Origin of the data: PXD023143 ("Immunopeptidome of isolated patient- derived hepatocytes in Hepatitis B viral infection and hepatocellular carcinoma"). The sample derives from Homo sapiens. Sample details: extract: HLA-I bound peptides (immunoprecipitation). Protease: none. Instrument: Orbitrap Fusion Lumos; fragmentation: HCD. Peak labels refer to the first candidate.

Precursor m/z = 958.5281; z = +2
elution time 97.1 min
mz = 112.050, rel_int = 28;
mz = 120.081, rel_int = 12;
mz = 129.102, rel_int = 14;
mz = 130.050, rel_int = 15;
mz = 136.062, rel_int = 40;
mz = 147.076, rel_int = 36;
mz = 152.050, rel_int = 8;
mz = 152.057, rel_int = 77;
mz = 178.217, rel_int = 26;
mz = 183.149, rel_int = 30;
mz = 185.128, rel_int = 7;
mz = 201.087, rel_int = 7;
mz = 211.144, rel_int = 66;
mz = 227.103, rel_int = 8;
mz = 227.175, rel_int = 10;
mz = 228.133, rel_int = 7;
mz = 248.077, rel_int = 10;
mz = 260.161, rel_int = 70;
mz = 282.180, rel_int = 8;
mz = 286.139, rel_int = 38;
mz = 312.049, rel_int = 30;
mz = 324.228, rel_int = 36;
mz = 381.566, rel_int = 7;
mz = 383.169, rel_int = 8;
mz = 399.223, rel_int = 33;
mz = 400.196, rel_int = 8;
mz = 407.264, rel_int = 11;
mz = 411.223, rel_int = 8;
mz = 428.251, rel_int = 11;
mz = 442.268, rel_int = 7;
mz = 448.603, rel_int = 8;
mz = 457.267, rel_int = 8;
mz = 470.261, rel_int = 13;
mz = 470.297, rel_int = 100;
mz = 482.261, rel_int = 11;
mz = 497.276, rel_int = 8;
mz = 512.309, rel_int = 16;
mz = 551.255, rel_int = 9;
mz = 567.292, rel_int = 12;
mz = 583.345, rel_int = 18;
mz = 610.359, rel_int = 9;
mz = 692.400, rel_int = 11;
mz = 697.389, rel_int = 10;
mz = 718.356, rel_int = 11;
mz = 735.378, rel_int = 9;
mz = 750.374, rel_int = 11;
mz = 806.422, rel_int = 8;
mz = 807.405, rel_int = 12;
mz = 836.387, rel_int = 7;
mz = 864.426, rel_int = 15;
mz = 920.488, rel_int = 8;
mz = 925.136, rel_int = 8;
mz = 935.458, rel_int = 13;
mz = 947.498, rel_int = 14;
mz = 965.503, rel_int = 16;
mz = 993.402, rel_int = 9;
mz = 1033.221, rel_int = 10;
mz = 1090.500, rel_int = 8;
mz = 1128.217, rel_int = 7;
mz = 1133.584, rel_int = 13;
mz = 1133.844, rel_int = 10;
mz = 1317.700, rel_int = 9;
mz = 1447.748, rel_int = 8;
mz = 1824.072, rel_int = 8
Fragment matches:
147.076,y1 +Q
260.161,y2 +I
470.297,y4 +PL
286.139,b3 +DGI
399.223,b4 +L
512.309,b5 +I
583.345,b6 +A
697.389,b8 +GG
965.503,b11 +PGN
1133.584,b13 +PA
130.050,y1-NH3
947.498,b11-H2O
282.180,int PAL
324.228,int PLI
411.223,int LAEP
482.261,int PALAE
ID: DGILIAGGPGNPALAEPLIQ (secure, 99%)
Chemical formula: C86H142N22O27; Backbone bonds with an ion: 10 of 19; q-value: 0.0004; Observed mass: 1915.042 Da